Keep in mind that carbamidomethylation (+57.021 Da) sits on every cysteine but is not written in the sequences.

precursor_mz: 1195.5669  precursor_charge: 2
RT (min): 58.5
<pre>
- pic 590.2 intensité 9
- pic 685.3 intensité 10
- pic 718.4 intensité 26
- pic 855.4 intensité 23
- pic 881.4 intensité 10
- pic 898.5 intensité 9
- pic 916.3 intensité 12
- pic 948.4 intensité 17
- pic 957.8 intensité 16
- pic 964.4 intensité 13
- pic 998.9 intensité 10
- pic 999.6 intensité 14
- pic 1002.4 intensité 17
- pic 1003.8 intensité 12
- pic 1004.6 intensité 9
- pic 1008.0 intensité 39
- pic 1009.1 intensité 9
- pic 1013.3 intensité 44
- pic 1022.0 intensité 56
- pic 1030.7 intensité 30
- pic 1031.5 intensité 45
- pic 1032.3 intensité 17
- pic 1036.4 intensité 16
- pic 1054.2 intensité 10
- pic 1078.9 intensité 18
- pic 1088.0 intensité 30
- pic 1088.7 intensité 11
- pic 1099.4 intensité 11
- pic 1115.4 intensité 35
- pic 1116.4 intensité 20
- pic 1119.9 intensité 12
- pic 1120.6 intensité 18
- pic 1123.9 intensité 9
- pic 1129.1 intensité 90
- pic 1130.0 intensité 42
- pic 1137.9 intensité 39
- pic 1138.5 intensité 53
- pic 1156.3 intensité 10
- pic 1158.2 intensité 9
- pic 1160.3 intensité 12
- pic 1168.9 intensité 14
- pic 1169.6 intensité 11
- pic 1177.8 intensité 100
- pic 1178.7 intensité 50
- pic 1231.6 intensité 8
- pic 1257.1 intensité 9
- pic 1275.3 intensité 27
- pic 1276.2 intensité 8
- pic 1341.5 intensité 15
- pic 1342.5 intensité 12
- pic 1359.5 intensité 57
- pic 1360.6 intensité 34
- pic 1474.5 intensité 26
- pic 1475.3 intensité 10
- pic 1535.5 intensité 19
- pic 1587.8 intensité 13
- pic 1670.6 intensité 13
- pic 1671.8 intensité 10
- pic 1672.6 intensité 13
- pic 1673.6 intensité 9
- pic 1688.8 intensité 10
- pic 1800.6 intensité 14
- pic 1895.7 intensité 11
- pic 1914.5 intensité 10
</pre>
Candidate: SKDQNETLDEDLFHKLTGGQD, probability 99%
Formula: C100H156N28O40
Monoisotopic mass: 2389.1034 Da
Mass error: +6.6 ppm
Cleavages seen: 15 of 20
Taxon: Homo sapiens
Order not shown by the fragments: S1-K2, Q4-E6, L16-T17, G19-Q20
Matched peaks: {"y6": 590.2, "b6-NH3": 685.3, "y7": 718.4, "y8": 855.4, "b8": 916.3, "y9": 1002.4, "b17^2": 1008.0, "b9-H2O": 1013.3, "y18^2": 1030.7, "b9": 1031.5, "b18^2": 1036.4, "y19^2": 1088.0, "y10": 1115.4, "y10 M+1": 1116.4, "b20^2": 1129.1, "b10": 1160.3, "b11": 1275.3, "b11 M+1": 1276.2, "y12-H2O": 1341.5, "y12-H2O M+1": 1342.5, "y12": 1359.5, "y12 M+1": 1360.6, "y13": 1474.5, "y13 M+1": 1475.3, "b13": 1535.5, "y14": 1587.8, "y15-H2O": 1670.6, "y15-H2O M+1": 1671.8, "b14": 1672.6, "b14 M+1": 1673.6, "y15": 1688.8, "b15": 1800.6, "b16-H2O": 1895.7}

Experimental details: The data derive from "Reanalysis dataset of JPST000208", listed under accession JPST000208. The sample originates from Homo sapiens. The enzyme used for digestion was trypsin. The instrument used was LTQ Orbitrap Velos. Low-resolution MS/MS; allow 0.5 m/z on fragment masses.